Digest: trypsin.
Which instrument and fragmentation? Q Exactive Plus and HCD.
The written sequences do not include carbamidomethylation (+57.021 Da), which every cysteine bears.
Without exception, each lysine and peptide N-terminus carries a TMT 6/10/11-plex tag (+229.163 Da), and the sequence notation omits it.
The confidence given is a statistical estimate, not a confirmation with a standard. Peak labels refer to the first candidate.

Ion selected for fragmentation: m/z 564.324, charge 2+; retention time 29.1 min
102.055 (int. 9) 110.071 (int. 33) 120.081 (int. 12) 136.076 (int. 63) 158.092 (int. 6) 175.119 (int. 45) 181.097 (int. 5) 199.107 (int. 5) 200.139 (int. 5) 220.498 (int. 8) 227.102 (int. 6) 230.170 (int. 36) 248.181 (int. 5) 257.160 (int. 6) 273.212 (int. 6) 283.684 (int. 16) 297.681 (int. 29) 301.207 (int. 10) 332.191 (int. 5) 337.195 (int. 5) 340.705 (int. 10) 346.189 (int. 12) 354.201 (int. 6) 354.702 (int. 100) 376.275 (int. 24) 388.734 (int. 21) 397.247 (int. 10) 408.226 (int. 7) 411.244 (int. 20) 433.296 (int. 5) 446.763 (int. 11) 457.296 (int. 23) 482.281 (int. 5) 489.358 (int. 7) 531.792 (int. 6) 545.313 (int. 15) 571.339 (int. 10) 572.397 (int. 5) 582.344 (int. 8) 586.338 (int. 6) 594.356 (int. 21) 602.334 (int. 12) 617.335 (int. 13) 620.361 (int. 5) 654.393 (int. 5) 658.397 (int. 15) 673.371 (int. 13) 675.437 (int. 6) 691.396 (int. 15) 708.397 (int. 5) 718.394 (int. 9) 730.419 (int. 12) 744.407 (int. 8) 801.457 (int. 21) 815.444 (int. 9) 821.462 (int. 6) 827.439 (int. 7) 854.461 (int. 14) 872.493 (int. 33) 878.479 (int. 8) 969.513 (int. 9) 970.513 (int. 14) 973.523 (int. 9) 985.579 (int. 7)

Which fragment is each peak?
immonium F	120.081
immonium Y	136.076
y1-NH3	158.092
y1	175.119
intact tag	230.170
y2-NH3	257.160
a1	273.212
b1	301.207
b4	620.361
b5	691.396
y7	827.439
b6	854.461

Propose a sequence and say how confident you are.
AFATAYVR 99%

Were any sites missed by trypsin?
No missed sites.

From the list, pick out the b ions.
b1, b4, b5 and b6.